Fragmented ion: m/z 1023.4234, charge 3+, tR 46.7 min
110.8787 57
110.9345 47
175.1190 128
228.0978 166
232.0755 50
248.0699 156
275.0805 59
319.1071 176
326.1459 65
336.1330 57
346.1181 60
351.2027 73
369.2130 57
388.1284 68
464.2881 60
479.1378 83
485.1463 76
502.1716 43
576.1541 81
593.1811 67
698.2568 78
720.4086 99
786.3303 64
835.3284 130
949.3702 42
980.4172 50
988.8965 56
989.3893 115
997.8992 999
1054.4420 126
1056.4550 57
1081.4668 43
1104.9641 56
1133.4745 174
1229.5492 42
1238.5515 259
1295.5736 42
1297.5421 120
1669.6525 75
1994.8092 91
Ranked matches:
1) SC[Carbamidomethyl]AC[Carbamidomethyl]NPLGTIPGGNPC[Carbamidomethyl]DSETGHC[Carbamidomethyl]YC[Carbamidomethyl]KR, firm, 99%
Chemical formula: C121H190N40O44S5 | Monoisotopic mass: 3067.2463 Da | Bond coverage: 14 of 26 | Source protein: Laminin subunit beta-1 (LAMB1, P07942) | Protein positions: 457-483 | Observed mass: 3067.248 Da | Order not shown by the fragments: S1-C2, P6-L7, G12-N14, P15-D17, S18-E19, G21-K26
Assigned peaks:
y1: 175.1190
C[Carbamidomethyl]A internal: 232.0755
b2: 248.0699
C[Carbamidomethyl]N internal: 275.0805
b3: 319.1071
PGGN internal: 326.1459
AC[Carbamidomethyl]N internal: 346.1181
PLGT internal: 369.2130
b4: 479.1378
b5-NH3: 576.1541
b5: 593.1811
y13^2+: 835.3284
y16^2+: 949.3702
y7: 980.4172
y17-H2O^2+: 988.8965
y17-NH3^2+: 989.3893
y17^2+: 997.8992
y18^2+: 1054.4420
b10-H2O: 1056.4550
y8: 1081.4668
y19^2+: 1104.9641
y20^2+: 1133.4745
y22-H2O^2+: 1229.5492
y22^2+: 1238.5515
y23^2+: 1295.5736
y10: 1297.5421
y13: 1669.6525

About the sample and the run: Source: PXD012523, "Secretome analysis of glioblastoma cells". The sample material stems from Homo sapiens. Sample details: strain: LN308 glioblastoma cell line; material: conditioned medium (secretome); medium: serum-free DMEM; extract: ethanol-precipitated proteins, tryptic digest. The proteins were cleaved with trypsin. MS2 spectra: HCD, acquired on Q Exactive.